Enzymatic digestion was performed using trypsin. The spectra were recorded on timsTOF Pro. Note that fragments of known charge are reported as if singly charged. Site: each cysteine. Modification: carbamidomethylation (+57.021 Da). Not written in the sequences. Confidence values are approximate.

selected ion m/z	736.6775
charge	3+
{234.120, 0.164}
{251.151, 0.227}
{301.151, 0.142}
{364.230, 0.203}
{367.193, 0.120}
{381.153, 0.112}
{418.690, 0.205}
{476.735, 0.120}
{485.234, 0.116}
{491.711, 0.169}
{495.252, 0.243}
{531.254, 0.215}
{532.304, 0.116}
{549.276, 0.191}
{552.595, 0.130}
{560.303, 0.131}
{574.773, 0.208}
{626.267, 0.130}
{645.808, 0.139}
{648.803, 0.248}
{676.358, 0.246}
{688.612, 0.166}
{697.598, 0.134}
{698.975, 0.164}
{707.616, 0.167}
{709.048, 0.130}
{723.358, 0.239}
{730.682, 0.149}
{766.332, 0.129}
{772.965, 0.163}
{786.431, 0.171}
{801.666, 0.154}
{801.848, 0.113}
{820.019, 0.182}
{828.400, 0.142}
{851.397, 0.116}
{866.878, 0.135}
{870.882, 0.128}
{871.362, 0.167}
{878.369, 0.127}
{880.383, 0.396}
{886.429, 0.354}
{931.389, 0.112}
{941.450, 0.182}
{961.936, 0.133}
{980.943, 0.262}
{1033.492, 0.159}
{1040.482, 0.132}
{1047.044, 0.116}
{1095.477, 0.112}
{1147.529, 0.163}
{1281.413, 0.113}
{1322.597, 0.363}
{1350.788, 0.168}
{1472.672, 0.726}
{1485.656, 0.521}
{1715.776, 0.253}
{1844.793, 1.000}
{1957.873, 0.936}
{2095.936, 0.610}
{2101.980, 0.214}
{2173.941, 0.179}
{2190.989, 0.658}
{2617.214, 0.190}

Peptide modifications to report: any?
Nope.

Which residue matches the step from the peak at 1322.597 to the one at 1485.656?
The step is 163.059; tyrosine (Y) has residue mass 163.063 and matches it.

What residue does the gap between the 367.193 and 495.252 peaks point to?
The residue matching the gap of 128.059 is glutamine (Q), residue mass 128.059.

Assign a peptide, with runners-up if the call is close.
1. LHLSPEHCSNFYVEQYGK [0.99]

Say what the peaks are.
251.151: b2
364.230: b3
367.193: y3
495.252: y4
531.254: b9++
723.358: y6
730.682: precursor-H2O+++
766.332: y12++
870.882: y14-NH3++
886.429: y7
1033.492: y8
1147.529: y9
1322.597: b11
1485.656: b12
1844.793: y15
1957.873: y16

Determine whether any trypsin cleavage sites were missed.
None were missed.